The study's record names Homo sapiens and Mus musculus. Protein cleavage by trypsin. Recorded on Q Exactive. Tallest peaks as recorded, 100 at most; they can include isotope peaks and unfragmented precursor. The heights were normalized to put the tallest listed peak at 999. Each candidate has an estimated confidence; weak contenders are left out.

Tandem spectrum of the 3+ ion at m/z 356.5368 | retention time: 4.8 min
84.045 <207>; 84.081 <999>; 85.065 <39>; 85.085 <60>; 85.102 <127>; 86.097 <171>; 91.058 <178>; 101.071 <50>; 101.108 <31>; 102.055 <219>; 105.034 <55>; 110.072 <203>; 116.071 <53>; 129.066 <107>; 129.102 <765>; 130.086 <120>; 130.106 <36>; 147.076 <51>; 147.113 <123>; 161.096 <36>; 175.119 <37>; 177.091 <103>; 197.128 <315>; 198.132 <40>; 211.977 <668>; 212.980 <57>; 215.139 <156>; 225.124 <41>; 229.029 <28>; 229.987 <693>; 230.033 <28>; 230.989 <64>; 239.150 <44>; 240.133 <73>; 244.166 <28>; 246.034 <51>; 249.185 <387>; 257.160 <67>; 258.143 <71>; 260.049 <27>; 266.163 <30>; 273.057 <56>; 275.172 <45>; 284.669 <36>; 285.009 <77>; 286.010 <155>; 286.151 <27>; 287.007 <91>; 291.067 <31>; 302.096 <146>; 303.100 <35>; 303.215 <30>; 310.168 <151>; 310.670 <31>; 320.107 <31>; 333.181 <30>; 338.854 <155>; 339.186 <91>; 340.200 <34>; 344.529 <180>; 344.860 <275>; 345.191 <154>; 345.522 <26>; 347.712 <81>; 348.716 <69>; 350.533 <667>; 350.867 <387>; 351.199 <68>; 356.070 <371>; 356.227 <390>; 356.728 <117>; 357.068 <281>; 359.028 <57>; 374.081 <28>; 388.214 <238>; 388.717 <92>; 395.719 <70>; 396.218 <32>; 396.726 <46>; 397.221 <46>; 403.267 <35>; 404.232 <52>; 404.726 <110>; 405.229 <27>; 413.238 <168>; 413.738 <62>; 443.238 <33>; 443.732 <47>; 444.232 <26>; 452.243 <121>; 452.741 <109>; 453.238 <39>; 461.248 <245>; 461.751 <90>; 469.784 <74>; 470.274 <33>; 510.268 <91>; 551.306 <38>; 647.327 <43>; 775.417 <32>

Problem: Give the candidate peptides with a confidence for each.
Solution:
  EIERHKQK, probability 0.99

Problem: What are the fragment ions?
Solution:
mz,ion
84.081,imm(K-NH3)
129.102,y1-H2O
350.533,precursor-H2O+++
350.867,precursor-H2O+++ isotope
461.248,b7++
388.214,b6-H2O++
102.055,a1
84.045,imm(E-H2O)
110.072,imm(H)
86.097,imm(L/I)
413.238,y6++
215.139,a2
147.113,y1
452.243,b7-H2O++
130.086,y1-NH3
404.726,y6-NH3++
452.741,b7-H2O++ isotope
388.717,b6-H2O++ isotope
510.268,b4-H2O
461.751,b7++ isotope
469.784,y7++
258.143,y2-NH3
351.199,precursor-H2O+++ 2nd isotope
257.160,y2-H2O
413.738,y6++ isotope
85.085,imm(K-NH3) isotope
404.232,y6-H2O++
101.071,imm(Q)
397.221,b6++
275.172,y2
647.327,b5-H2O
225.124,b2-H2O
551.306,ERHK internal
130.106,y1-H2O isotope
403.267,y3
340.200,y5-NH3++
775.417,b6-H2O
101.108,imm(K)
405.229,y6-NH3++ isotope

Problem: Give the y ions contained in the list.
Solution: y1, y2, y3, y6 and y7.

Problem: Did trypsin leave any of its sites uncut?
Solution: 2, on the C-terminal side of R4 and K6.

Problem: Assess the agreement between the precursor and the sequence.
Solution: Theoretical m/z 356.5367; mass error +0.2 ppm.